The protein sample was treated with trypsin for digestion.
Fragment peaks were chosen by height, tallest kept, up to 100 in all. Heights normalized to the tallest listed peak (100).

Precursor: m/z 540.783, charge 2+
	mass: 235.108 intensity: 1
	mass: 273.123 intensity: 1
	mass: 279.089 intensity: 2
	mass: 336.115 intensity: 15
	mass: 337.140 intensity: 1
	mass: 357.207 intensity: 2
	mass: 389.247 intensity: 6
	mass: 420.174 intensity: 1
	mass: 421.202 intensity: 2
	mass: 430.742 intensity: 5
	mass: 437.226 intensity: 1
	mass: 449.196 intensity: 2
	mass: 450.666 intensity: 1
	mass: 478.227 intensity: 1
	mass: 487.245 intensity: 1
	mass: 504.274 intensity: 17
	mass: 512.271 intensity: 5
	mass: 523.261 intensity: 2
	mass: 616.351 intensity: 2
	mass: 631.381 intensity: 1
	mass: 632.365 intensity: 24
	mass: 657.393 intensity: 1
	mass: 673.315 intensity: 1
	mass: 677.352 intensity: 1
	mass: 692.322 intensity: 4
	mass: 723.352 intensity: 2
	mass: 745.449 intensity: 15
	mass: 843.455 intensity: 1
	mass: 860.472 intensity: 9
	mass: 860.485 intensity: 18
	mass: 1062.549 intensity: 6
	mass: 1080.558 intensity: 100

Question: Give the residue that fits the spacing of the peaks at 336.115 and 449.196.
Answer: Observed 113.081, residue mass 113.084, matched to leucine or isoleucine (L/I).

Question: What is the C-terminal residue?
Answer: Arginine, written R.

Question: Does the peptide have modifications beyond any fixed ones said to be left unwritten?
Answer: Negative.

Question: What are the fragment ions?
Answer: 336.115 -> b3, 389.247 -> y3, 421.202 -> a4, 430.742 -> y7(2+), 449.196 -> b4, 487.245 -> y4-NH3, 504.274 -> y4, 512.271 -> y8(2+), 632.365 -> y5, 692.322 -> b6, 745.449 -> y6, 843.455 -> y7-NH3, 860.485 -> y7, 1080.558 -> p

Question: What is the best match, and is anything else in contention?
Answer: GYDIKDLTR (99%)

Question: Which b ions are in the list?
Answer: b3, b4 and b6.

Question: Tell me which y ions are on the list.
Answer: y3, y4, y5, y6, y7 and y8.

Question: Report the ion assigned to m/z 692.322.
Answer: The signal at m/z 692.322 is annotated b6: the first 6 residues (GYDIKD), charge 1+.

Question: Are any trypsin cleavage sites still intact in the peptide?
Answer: Total missed: 1 (after K5).